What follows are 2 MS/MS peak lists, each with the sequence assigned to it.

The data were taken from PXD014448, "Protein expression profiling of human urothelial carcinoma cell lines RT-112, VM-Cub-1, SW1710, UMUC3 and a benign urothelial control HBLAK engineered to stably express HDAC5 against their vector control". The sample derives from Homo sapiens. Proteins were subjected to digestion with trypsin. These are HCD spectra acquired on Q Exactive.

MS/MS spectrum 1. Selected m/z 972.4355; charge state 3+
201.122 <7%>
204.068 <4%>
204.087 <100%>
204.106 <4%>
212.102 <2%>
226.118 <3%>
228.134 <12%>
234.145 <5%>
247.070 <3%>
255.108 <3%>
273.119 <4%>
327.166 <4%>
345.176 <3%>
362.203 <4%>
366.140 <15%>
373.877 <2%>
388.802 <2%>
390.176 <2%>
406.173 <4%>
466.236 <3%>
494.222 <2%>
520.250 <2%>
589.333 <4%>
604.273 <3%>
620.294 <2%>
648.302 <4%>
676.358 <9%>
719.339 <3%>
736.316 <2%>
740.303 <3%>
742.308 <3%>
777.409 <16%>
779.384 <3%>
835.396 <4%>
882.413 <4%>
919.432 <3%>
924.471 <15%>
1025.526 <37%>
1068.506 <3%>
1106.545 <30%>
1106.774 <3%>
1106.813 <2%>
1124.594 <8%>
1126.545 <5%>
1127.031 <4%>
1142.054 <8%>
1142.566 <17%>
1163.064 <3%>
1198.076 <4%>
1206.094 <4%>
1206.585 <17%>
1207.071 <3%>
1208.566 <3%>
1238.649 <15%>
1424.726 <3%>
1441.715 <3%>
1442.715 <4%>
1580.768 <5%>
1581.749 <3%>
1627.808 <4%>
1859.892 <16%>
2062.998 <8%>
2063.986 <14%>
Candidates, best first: {"GQSYSVN[Glycan:HexNAc2Hex4]VTFTSNIQSK with an M+1 precursor": "90%"}
Modifications: an N-glycan of composition HexNAc2Hex4 on N7
Species: Homo sapiens
Measured neutral mass: 2914.285 Da (M+1 peak)
Assignments: 201.122 = int VT; 204.087 = oxonium HexNAc; 228.134 = int NI; 234.145 = y(2); 255.108 = b(3)-18; 273.119 = b(3); 345.176 = y(3)-17; 362.203 = y(3); 366.140 = oxonium HexHexNAc; 589.333 = y(5); 604.273 = b(6)-18; 676.358 = y(6); 736.316 = b(7); 777.409 = y(7); 835.396 = b(8); 919.432 = b(9)-17; 924.471 = y(8); 1025.526 = y(9); 1124.594 = y(10); 1238.649 = y(11); 1424.726 = y(13); 1859.892 = Y0; 2062.998 = Y1; 2063.986 = Y1 isotope

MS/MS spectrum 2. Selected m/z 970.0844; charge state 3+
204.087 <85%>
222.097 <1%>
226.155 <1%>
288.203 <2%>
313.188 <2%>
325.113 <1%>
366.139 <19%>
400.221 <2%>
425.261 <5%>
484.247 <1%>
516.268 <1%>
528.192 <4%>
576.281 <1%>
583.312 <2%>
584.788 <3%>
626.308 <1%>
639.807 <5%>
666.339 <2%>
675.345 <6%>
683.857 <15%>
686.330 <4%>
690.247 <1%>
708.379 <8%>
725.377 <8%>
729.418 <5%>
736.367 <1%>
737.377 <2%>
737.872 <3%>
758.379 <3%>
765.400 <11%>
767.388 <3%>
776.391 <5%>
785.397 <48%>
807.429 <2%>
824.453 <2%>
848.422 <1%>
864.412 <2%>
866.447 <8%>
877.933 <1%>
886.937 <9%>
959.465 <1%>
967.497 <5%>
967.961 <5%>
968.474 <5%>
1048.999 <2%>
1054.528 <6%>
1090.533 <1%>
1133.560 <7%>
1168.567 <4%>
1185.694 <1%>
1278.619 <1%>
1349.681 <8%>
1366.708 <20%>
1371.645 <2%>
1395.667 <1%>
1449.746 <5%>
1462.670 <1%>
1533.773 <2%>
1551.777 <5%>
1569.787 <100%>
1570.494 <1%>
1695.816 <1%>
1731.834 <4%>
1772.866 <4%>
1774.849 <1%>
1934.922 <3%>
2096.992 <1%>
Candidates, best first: {"VVN[Glycan:HexNAc2Hex7]STTGPGEHLR with an M+1 precursor": "90%"}
Modifications: an N-glycan of composition HexNAc2Hex7 on N3
Species: Homo sapiens
Measured neutral mass: 2907.231 Da (M+1 peak)
Assignments: 204.087 = oxonium HexNAc; 288.203 = y(2); 313.188 = b(3); 366.139 = oxonium HexHexNAc; 400.221 = b(4); 425.261 = y(3); 484.247 = y(9)(2+); 528.192 = oxonium Hex2HexNAc; 576.281 = y(11)-17(2+); 584.788 = y(11)(2+); 683.857 = Y0(2+); 708.379 = y(6); 765.400 = y(7); 785.397 = Y1(2+); 866.447 = y(8); 886.937 = Y2(2+); 967.497 = y(9); 967.961 = Y3(2+); 1048.999 = Y4(2+); 1054.528 = y(10); 1168.567 = y(11); 1366.708 = Y0; 1569.787 = Y1; 1772.866 = Y2; 1934.922 = Y3; 2096.992 = Y4